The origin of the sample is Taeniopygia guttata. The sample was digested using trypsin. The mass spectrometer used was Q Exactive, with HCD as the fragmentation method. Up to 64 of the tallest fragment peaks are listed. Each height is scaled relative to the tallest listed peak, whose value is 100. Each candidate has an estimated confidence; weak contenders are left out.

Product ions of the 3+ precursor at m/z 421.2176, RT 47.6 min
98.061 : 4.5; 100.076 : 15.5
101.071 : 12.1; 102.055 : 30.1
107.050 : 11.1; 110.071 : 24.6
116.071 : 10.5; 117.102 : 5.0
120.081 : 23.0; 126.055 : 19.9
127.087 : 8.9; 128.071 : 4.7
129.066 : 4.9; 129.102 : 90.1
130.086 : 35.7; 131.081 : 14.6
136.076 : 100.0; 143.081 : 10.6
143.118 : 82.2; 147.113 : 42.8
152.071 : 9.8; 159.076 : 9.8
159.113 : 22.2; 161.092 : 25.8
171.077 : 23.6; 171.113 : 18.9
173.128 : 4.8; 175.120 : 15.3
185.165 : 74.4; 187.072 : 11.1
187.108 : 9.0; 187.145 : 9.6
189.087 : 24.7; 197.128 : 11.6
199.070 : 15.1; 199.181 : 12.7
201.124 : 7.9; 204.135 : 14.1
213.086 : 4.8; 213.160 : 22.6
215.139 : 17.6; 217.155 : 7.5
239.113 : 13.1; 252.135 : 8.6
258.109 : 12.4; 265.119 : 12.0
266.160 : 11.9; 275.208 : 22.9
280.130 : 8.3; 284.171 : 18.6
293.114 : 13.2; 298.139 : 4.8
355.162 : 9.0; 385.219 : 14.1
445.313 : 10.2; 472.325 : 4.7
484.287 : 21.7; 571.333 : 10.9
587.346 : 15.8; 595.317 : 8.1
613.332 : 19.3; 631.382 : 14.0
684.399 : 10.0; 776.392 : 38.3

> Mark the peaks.
a1 at 102.06, imm H at 110.07, y1-H2O at 129.10, y1-NH3 at 130.09, imm Y at 136.08, y1 at 147.11, a2 at 189.09, b2-H2O at 199.07, y2-H2O at 266.16, y2 at 284.17, b3-H2O at 298.14, b4-H2O at 355.16, y3 at 385.22, y4 at 484.29, y5-H2O at 595.32, y5 at 613.33, y6 at 776.39

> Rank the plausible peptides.
ESVGIYEVTHK
Confidence in the match: 99%

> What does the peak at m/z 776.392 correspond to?
Peak m/z 776.392 -> y6: the last 6 residues (YEVTHK), charge 1+.

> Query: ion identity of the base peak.
The signal at m/z 136.076 corresponds to imm Y, namely the immonium ion of tyrosine.

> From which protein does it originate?
CXXC motif containing zinc binding protein (CZIB, B5G1B4), residues 146 to 156.

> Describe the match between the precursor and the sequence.
With a calculated m/z of 421.2189, the error comes to -3.2 ppm.